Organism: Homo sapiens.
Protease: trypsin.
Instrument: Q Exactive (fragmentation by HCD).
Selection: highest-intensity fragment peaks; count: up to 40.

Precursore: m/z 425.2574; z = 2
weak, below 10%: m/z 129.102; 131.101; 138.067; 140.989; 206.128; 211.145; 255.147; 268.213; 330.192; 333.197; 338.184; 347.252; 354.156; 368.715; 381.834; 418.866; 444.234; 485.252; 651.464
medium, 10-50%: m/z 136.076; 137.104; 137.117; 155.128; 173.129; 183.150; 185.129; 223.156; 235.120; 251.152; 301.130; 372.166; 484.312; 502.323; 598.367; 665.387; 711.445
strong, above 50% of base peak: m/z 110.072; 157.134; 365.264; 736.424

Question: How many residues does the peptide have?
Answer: Length: 7 residues.

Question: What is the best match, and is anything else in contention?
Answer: LAYHPLK[Label:13C(6)15N(2)]
Est. probability: 99%
Could also be: none in contention

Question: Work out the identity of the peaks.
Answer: {"110.072": "imm(H)", "136.076": "imm(Y)", "137.117": "y1-H2O", "155.128": "y1", "157.134": "a2", "183.150": "internal-PL-CO", "185.129": "b2", "211.145": "internal-PL", "235.120": "internal-HP", "268.213": "y2", "301.130": "internal-YH", "333.197": "y5^2+", "347.252": "y3-H2O", "365.264": "y3", "368.715": "y6^2+", "372.166": "internal-AYH", "484.312": "y4-H2O", "485.252": "b4", "502.323": "y4", "665.387": "y5", "736.424": "y6"}

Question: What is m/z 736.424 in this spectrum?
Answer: m/z 736.424, ion y6, the last 6 residues (AYHPLK), charge 1+.

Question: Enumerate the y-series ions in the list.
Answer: y1, y2, y3, y4, y5 and y6.